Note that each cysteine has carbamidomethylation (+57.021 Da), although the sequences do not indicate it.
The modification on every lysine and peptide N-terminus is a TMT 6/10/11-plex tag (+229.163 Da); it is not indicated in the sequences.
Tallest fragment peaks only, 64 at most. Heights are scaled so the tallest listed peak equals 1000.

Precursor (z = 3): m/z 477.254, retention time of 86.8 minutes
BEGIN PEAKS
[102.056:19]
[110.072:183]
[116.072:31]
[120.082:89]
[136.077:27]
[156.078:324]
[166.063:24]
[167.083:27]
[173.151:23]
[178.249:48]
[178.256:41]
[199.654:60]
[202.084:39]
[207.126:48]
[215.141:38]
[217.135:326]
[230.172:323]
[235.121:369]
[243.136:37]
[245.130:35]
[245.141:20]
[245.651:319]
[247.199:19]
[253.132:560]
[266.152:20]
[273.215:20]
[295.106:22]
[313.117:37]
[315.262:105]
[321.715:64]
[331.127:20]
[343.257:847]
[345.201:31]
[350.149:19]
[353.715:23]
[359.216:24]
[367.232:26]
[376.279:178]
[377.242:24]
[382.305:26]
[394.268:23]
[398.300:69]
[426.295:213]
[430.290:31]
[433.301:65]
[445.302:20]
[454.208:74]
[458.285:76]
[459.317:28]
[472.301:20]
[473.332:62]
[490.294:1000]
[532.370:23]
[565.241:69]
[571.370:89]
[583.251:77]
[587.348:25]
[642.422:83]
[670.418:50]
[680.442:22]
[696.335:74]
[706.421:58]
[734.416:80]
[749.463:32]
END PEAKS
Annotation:
y1+ +H	156.078
y2+ +P	253.132
y4+ +SN	454.208
y5+ +E	583.251
y6+ +I	696.335
b1+ +L	343.257
b2+ +M(+15.99)	490.294
b3+ +P	587.348
b4+ +F	734.416
y2-H2O+	235.121
y3-NH3+	350.149
y5-H2O+	565.241
b2-CH4SO+	426.295
b4-CH4SO+	670.418
a1+	315.262
a4+	706.421
int(SN)	202.084
int(IE-CO)	215.141
int(PF-CO)	217.135
int(IE)	243.136
int(PF)	245.130
int(ESN-H2O)	313.117
int(ESN)	331.127
imm. E	102.056
imm. H	110.072
imm. F	120.082
tag ion	230.172
Ranked matches:
#1 LM(+15.99)PFIESNPH [0.99]
Share of listed intensity explained: 74%
Bonds covered: 8 of 9
Species: Desulfitobacterium hafniense
Cleavage: one end was not made by the enzyme
Stretches of unproven order: S7-N8

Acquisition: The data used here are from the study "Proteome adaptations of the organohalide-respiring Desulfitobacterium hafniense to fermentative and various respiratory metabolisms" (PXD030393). The analysed material came from Desulfitobacterium hafniense DCB-2. Conditions of this sample: strain: DCB-2; material: cells; extract: OFF-Gel peptide fraction; fraction: 05. Protein digestion was performed with trypsin. The instrument was Orbitrap Fusion Lumos, and the fragmentation method was HCD.